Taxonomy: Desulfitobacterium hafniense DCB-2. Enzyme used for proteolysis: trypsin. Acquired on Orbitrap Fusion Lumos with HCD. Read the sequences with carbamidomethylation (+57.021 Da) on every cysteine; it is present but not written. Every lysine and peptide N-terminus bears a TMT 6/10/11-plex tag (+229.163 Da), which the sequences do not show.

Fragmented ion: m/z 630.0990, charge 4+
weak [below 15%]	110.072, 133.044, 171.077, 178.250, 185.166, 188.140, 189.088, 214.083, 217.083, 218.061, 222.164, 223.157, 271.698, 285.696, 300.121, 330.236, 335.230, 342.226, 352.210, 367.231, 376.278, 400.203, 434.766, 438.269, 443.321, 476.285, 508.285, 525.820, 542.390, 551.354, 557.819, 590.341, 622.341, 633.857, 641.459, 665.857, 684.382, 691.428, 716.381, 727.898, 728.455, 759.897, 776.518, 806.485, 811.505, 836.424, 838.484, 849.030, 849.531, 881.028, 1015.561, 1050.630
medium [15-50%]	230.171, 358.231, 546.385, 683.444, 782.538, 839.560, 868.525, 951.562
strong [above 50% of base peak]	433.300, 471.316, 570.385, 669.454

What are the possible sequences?
QIVVLGCSTSEVM[+15.9949]GQHIGK (99%)

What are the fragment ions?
[(376.28, "y1"), (433.30, "y2"), (546.39, "y3"), (683.44, "y4"), (342.23, "y4²⁺"), (811.51, "y5"), (868.53, "y6"), (434.77, "y6²⁺"), (1015.56, "y7"), (508.29, "y7²⁺"), (557.82, "y8²⁺"), (622.34, "y9²⁺"), (665.86, "y10²⁺"), (716.38, "y11²⁺"), (759.90, "y12²⁺"), (358.23, "b1"), (471.32, "b2"), (570.39, "b3"), (669.45, "b4"), (782.54, "b5"), (839.56, "b6"), (951.56, "y7-CH4SO"), (476.29, "y7-CH4SO²⁺"), (1050.63, "y8-CH4SO"), (525.82, "y8-CH4SO²⁺"), (590.34, "y9-CH4SO²⁺"), (633.86, "y10-CH4SO²⁺"), (684.38, "y11-CH4SO²⁺"), (727.90, "y12-CH4SO²⁺"), (330.24, "a1"), (443.32, "a2"), (542.39, "a3"), (641.46, "a4"), (171.08, "int. ST-H2O"), (189.09, "int. ST"), (217.08, "int. SE"), (218.06, "int. GC"), (110.07, "Imm-H"), (133.04, "Imm-C(cam)"), (230.17, "whole tag")]

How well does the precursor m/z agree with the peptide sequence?
The computed m/z is 630.0947; the error is therefore +6.8 ppm.